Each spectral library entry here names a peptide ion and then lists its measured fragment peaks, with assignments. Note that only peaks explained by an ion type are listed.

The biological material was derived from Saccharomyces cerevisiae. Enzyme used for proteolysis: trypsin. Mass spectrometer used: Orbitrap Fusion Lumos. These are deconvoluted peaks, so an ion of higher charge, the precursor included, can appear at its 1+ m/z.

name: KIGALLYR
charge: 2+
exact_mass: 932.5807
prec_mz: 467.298
mzs: [185.129,224.176,242.150,242.187,321.155,355.235,434.242,451.268,564.353,635.387,692.410,805.495,933.591]
intensities: [3,3,3,3,4,4,2,3,7,3,100,50,13]
assignment: ["internal AL","b2-18","internal IGA","b2","y2-17","internal IGAL","y3-17","y3","y4","y5","y6","y7","prec"]
Confidence in the match: 99%